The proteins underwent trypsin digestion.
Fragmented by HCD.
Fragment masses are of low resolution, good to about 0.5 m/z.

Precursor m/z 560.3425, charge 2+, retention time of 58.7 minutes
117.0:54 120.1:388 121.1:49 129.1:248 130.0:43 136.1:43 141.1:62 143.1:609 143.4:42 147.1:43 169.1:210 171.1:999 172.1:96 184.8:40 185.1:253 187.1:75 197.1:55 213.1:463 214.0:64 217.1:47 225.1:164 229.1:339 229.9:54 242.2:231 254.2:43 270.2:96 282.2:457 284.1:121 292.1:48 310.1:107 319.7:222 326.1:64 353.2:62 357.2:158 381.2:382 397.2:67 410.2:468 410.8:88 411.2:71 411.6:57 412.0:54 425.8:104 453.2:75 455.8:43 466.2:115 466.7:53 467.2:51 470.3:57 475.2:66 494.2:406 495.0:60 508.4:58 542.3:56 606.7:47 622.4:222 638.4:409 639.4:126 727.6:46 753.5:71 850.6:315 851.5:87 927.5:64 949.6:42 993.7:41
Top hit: AVVPDPALKPL, confident, 99%
Mods: none
Formula: C53H90N12O14
Explained intensity: 43%
Cleavages seen: 7 of 10
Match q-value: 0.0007
Ions assigned:
117.0 54 n/a
120.1 388 n/a
121.1 49 n/a
129.1 248 n/a
130.0 43 n/a
136.1 43 n/a
141.1 62 n/a
143.1 609 a2
143.4 42 n/a
147.1 43 n/a
169.1 210 n/a
171.1 999 b2
172.1 96 n/a
184.8 40 n/a
185.1 253 n/a
187.1 75 n/a
197.1 55 n/a
213.1 463 n/a
214.0 64 n/a
217.1 47 n/a
225.1 164 n/a
229.1 339 y2
229.9 54 n/a
242.2 231 a3
254.2 43 n/a
270.2 96 b3
282.2 457 n/a
284.1 121 n/a
292.1 48 n/a
310.1 107 n/a
319.7 222 y6 2+
326.1 64 n/a
353.2 62 n/a
357.2 158 y3
381.2 382 n/a
397.2 67 n/a
410.2 468 n/a
410.8 88 n/a
411.2 71 n/a
411.6 57 n/a
412.0 54 n/a
425.8 104 y8 2+
453.2 75 y4-NH3
455.8 43 n/a
466.2 115 n/a
466.7 53 n/a
467.2 51 n/a
470.3 57 y4
475.2 66 y9 2+
494.2 406 n/a
495.0 60 n/a
508.4 58 n/a
542.3 56 n/a
606.7 47 n/a
622.4 222 a7
638.4 409 y6
639.4 126 y6 M+1
727.6 46 n/a
753.5 71 y7
850.6 315 y8
851.5 87 y8 M+1
927.5 64 n/a
949.6 42 y9
993.7 41 n/a